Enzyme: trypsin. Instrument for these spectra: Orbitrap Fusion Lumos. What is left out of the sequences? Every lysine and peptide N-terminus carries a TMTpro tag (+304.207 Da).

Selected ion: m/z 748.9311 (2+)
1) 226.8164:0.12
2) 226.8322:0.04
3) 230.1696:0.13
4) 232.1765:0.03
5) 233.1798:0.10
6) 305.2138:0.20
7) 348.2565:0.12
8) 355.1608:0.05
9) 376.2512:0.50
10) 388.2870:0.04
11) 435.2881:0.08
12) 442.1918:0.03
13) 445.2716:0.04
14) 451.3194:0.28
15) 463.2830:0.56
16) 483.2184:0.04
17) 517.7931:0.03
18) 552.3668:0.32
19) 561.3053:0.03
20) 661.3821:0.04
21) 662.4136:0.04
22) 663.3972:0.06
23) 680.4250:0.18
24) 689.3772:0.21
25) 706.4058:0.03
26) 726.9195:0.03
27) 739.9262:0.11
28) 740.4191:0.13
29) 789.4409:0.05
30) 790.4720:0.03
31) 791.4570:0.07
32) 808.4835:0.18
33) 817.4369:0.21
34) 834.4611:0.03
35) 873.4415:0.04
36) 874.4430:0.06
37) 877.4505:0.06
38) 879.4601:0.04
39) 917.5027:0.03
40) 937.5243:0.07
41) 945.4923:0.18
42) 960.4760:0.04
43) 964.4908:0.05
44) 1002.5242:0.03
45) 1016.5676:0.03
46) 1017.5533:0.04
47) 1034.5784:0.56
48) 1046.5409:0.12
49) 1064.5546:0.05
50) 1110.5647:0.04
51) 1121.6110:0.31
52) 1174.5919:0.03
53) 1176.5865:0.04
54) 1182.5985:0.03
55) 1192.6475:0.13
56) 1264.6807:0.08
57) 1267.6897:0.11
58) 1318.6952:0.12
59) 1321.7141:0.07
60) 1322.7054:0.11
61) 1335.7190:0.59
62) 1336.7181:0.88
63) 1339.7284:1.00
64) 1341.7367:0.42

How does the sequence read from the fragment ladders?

Charge 2+ and m/z 748.9311 put the neutral mass of the precursor at 1495.848 Da.

Start at 19.018 (water plus a proton) and follow the y series from the C-terminus:
y1 451.3194: +432.3016 = K(+304.21)
y2 552.3668: +101.0474 = T
y3 680.4250: +128.0582 = Q
y4 808.4835: +128.0585 = Q
y5 937.5243: +129.0408 = E
y6 1034.5784: +97.0541 = P
y7 1121.6110: +87.0326 = S
Step from the last y ion to MH+: 375.24 = A with the terminal +304.21

Take a proton (1.007) as the start and read the b series from the N-terminus:
b1 376.2512: +375.2439 = A with the terminal +304.21
b2 463.2830: +87.0318 = S
b4 689.3772: +226.0942 = a gap that fits E + P (order open)
b5 817.4369: +128.0597 = Q
b6 945.4923: +128.0554 = Q
b7 1046.5409: +101.0486 = T
Whole peptide (MH+, less water) minus the last b ion: 432.30 = K(+304.21)

It matches ASPEQQTK, which is 1495.849 Da by calculation.

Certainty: firm
Fragment matches: 305.21 = whole tag; 348.26 = a(1); 355.16 = PEQ internal; 376.25 = b(1); 435.29 = a(2); 442.19 = SPEQ internal; 445.27 = b(2)-H2O; 451.32 = y(1); 463.28 = b(2); 483.22 = PEQQ internal; 517.79 = y(6) 2+; 552.37 = y(2); 561.31 = y(7) 2+; 661.38 = a(4); 662.41 = y(3)-H2O; 663.40 = y(3)-NH3; 680.43 = y(3); 689.38 = b(4); 739.93 = prec-H2O 2+; 740.42 = prec-NH3 2+; 789.44 = a(5); 790.47 = y(4)-H2O; 791.46 = y(4)-NH3; 808.48 = y(4); 817.44 = b(5); 917.50 = a(6); 937.52 = y(5); 945.49 = b(6); 1016.57 = y(6)-H2O; 1017.55 = y(6)-NH3; 1034.58 = y(6); 1046.54 = b(7); 1121.61 = y(7)